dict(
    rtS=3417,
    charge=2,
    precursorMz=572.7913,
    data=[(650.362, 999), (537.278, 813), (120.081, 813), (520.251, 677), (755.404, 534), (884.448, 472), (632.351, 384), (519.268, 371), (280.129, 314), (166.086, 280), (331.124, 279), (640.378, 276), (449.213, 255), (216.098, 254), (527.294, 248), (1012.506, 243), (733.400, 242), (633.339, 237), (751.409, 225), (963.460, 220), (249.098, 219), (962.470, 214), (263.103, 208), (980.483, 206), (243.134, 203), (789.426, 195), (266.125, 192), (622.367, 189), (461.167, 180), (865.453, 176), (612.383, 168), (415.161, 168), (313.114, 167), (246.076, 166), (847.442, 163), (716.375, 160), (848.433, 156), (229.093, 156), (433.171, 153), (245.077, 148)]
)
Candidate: QHSLAITNNF [99%]
PTMs: none; Calculated mass: 1143.5673 Da; Share of listed intensity explained: 64%; Bond coverage: 6 of 9; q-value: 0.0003; Protein's organism: Homo sapiens; Order taken from the database: Q1-H2, S3-A5
Assignments:
120.081: imm(F)
166.086: y1
216.098: internal-TN
229.093: internal-NN
249.098: b2-17
263.103: y2-17
266.125: b2
280.129: y2
449.213: b4-17
519.268: b5-18
520.251: b5-17
537.278: b5
622.367: a6
632.351: b6-18
633.339: b6-17
650.362: b6
733.400: b7-18
751.409: b7
847.442: b8-18
848.433: b8-17
865.453: b8
962.470: b9-17

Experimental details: The sample was sourced from Homo sapiens. Experimental condition: extract: HLA-I bound peptides (immunoprecipitation). Enzyme field: none; sample not digested. Data were collected with HCD fragmentation on Orbitrap Fusion Lumos.